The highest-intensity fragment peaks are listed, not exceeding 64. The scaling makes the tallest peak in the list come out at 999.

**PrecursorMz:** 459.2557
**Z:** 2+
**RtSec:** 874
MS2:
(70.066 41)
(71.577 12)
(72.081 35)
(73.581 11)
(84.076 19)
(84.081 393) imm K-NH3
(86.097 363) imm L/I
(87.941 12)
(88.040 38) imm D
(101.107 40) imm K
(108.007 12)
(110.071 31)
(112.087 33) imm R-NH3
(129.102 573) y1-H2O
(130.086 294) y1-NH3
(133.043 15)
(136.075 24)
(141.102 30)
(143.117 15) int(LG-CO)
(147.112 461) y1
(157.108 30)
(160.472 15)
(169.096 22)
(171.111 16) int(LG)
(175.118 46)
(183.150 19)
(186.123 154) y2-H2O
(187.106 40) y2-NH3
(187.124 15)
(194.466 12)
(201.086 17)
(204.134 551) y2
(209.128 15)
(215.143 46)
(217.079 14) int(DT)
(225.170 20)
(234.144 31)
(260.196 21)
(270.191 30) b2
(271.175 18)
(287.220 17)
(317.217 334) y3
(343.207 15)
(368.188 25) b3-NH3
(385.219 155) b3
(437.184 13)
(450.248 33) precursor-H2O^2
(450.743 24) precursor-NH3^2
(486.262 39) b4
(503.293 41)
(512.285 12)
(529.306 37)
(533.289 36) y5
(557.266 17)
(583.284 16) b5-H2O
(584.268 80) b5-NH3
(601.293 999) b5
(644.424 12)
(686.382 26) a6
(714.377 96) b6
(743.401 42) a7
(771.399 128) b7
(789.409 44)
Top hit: RIDTDLGK 0.99
Modifications: none; Theoretical neutral mass: 916.4978 Da; Intensity explained: 87%; Bond coverage: 6 of 7; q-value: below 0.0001; Measured neutral mass: 916.497 Da; Residues whose order the peaks leave open: R1-I2

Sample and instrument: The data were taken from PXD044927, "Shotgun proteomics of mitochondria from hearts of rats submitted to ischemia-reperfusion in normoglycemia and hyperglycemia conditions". The sample under study is from Rattus norvegicus. Conditions of this sample: material: cardiac mitochondria; treatment: ex vivo ischemia-reperfusion; medium: hyperglycemic Krebs-Henseleit buffer. Digest: trypsin. Acquired on Q Exactive HF.